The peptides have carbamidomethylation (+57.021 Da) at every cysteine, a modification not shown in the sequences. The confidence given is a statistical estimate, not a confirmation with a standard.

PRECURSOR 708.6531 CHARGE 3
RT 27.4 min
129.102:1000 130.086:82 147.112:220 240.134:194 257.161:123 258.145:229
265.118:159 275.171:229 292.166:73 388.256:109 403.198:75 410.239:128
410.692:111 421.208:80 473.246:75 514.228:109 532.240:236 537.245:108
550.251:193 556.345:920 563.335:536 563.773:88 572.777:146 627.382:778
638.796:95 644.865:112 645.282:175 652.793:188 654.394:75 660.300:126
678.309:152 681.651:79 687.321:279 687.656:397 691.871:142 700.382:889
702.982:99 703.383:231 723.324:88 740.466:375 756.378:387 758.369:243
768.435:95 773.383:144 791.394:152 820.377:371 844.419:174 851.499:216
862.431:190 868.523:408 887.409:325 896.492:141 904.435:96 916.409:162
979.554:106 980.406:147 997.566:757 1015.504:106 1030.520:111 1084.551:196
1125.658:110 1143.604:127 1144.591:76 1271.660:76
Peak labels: {"parent-CH4SO+++ isotope": 687.656, "y7-CH4SO": 756.378, "y7": 820.377, "b7": 887.409, "parent-CH4SO+++": 687.321, "b6": 758.369, "b10++": 652.793, "b5": 645.282, "y8-CH4SO": 916.409, "y8": 980.406, "b9++": 572.777, "y7++": 410.692, "y5": 537.245, "b8": 1015.504, "parent-NH3+++": 702.982, "b9-H2O++": 563.773, "y6": 723.324, "y5-CH4SO": 473.246}
Peptide call: RTEEEIEKECPWASM[Oxidation]GR
Estimated confidence: high
Could also be: n/a
Formula: C87H138N26O32S2 | Calculated mass: 2122.9412 Da | Mass error: -1.7 ppm | Bond coverage: 8 of 16 | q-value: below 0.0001 | Precursor neutral mass: 2122.937 Da | Order taken from the database: R1-E5, A13-R17
Further peaks fit a co-eluting peptide: EYKEQIAPALQK [z=2] - y1 147.112, y2 275.171, y3 388.256, b3 421.208, b4 550.251, y5 556.345, y6 627.382, b5 678.309, y7 740.466, b6 791.394, b7 862.431, y8 868.523, y9 997.566, b9 1030.520, y10 1125.658, b10 1143.604, b11 1271.660

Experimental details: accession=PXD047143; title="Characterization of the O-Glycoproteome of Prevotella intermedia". The biological source of the sample is Prevotella intermedia ATCC 25611 = DSM 20706. Proteins were proteolysed with trypsin. Measured on Orbitrap Fusion Lumos.